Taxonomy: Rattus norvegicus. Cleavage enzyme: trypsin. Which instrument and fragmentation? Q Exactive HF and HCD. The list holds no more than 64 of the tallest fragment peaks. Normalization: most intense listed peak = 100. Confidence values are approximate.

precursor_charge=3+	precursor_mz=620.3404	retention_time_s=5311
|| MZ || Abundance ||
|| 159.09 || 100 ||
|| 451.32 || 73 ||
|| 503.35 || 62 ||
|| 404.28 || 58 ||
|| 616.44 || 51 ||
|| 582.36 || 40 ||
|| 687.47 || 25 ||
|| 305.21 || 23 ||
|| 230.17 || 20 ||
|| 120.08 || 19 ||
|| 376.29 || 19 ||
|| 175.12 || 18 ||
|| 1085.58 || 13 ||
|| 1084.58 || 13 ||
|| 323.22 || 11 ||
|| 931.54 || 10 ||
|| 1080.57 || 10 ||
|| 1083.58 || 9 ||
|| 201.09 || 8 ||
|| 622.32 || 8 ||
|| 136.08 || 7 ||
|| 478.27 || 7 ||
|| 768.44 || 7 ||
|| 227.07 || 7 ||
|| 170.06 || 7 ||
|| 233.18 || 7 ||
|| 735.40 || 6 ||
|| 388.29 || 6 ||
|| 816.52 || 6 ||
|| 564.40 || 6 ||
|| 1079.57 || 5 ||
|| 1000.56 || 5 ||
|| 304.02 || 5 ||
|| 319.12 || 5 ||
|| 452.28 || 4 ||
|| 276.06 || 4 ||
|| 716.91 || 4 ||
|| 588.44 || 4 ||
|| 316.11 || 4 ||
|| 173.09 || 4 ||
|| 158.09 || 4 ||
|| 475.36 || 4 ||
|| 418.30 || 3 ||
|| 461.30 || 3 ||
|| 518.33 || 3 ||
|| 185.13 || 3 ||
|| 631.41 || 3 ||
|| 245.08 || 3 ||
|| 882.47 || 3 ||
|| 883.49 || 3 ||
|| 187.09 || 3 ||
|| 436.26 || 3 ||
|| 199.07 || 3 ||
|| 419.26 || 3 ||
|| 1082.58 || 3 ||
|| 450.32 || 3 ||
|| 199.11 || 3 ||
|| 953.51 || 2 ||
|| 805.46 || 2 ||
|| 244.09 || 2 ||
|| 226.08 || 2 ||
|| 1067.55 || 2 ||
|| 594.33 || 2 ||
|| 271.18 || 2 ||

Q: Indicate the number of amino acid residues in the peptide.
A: The peptide has 10 residues.

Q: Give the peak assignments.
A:
451.32	y1
582.36	y2
768.44	y3
404.28	b1
503.35	b2
616.44	b3
687.47	b4
816.52	b5
931.54	b6
376.29	a1
475.36	a2
588.44	a3
173.09	internal AE-CO
185.13	internal LA
201.09	internal AE
227.07	internal ED-H2O
245.08	internal ED
276.06	internal DC[Carbamidomethyl]
316.11	internal AED
159.09	imm(W)
305.21	whole tag

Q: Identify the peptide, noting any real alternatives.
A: [TMTpro]-VVLAEDC[Carbamidomethyl]WMK[TMTpro]
Conf.: confident, 99%
Not ruled out: none found

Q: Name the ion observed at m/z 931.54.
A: The peak at m/z 931.54 is assigned to b6, which represents the first 6 residues (VVLAED), charge 1+.